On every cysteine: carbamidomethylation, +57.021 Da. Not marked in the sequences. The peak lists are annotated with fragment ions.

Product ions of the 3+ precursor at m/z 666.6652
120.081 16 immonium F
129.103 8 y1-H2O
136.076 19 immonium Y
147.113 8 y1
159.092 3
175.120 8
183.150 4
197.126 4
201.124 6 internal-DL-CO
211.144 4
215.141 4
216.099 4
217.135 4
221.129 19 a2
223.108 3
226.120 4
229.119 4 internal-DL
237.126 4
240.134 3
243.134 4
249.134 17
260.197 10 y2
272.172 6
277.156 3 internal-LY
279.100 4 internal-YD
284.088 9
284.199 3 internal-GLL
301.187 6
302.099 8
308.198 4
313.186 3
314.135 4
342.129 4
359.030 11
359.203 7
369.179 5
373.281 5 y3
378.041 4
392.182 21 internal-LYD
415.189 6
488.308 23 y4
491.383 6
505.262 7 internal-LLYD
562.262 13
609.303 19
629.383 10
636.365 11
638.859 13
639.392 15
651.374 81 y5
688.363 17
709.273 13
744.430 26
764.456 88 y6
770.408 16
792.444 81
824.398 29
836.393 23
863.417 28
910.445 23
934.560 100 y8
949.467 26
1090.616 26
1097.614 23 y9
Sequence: TFTTEM(ox)SSYGLLYDLLK (prob. 0.99)
Modifications: oxidation on M6
Elemental formula: C91H140N18O30S
Bonds covered: 8 of 16
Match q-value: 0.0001
From protein: Immune mapped protein 2 N-terminal domain-containing protein (BN1205_078940, B6KAN6)
Residues: 218-234
Taxon: Toxoplasma gondii
Order not fixed by the main ion series: T1-S8, G10-L11

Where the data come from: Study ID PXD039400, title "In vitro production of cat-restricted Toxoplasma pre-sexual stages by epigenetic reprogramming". The study's record names Homo sapiens and Toxoplasma gondii RH. Recorded for this sample: strain: RH AP2XII-1 mAID / AP2XI-2 mAID; material: infected human foreskin fibroblast cells; genotype: AP2XII-1 and AP2XI-2 conditional double knockdown (auxin-inducible degron); treatment: indole-3-acetic acid (AP2 depletion); time: 48 h; medium: DMEM with 10% fetal bovine serum. Enzyme used for proteolysis: trypsin. Acquisition was done on Q Exactive HF.